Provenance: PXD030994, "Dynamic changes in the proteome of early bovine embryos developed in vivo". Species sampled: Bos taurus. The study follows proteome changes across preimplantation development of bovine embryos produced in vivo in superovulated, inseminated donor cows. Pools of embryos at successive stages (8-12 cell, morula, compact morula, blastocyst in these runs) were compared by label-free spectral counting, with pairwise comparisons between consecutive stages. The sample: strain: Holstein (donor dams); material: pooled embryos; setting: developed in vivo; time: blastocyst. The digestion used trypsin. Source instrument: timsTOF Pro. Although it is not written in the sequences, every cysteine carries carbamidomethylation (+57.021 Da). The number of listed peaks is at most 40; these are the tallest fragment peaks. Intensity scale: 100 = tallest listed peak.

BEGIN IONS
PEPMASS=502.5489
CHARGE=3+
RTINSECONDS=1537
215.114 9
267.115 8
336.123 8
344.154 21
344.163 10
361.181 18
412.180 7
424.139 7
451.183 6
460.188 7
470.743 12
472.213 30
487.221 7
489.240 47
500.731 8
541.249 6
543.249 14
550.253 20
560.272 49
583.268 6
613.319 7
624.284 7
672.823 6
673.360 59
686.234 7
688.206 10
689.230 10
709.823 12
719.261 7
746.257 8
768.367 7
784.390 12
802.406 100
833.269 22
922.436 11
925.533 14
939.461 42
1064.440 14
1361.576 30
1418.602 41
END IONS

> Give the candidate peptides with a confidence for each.
* SGDFCHEIAQEGR, probability 99%

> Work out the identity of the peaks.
{"y7": 802.406, "y6": 673.360, "y5": 560.272, "y4": 489.240, "y8": 939.461, "y12": 1418.602, "y11": 1361.576, "y4-NH3": 472.213, "y3-NH3": 344.154, "y9 2+": 550.253, "y3": 361.181, "y5-NH3": 543.249, "y7-H2O": 784.390, "y8-NH3": 922.436, "y2-NH3": 215.114, "b6-H2O": 686.234, "y9-H2O 2+": 541.249}

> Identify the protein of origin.
NLR family pyrin domain containing 14 (NLRP14, A0A3Q1LRH3), residues 148 to 160.

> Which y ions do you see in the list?
y3, y4, y5, y6, y7, y8, y9, y11 and y12.

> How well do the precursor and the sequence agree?
Error -7.7 ppm vs. calculated m/z 502.5528.